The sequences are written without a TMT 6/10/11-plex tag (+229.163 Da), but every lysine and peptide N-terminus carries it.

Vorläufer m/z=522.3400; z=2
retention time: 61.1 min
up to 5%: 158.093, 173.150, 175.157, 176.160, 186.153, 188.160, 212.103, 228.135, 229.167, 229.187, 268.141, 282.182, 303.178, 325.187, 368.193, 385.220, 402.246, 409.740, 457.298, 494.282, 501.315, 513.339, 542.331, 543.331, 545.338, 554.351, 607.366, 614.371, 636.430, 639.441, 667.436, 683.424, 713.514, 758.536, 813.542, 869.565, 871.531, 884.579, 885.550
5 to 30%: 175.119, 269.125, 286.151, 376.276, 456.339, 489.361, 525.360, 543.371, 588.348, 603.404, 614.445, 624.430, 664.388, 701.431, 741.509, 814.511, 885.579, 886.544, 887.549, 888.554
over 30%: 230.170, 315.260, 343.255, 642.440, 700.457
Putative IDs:
1. ILSVVQR: possible, 60%
2. LISVVQR: unlikely, 30%
Measured neutral mass: 1042.665 Da
Matched peaks (top candidate):
158.093,y1-NH3
175.119,y1
228.135,internal VQ
230.170,tag ion
286.151,y2-NH3
303.178,y2
315.260,a1
343.255,b1
385.220,y3-NH3
402.246,y3
456.339,b2
501.315,y4
513.339,precursor-H2O++
525.360,b3-H2O
543.371,b3
588.348,y5
614.445,a4
624.430,b4-H2O
642.440,b4
683.424,y6-H2O
701.431,y6
713.514,a5
741.509,b5
869.565,b6

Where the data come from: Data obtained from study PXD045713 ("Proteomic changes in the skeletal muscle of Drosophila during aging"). Origin (species): Drosophila melanogaster. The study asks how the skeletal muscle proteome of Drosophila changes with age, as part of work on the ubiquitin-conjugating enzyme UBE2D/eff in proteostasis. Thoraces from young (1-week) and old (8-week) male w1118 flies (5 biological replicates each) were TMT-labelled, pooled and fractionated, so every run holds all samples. Sample conditions: run type: fraction series; strain: w1118; material: thorax (skeletal muscle), male; mixed conditions: age 1 week and 8 weeks; fraction: 13. Protein digestion was performed with trypsin. Instrument: Orbitrap Fusion, HCD.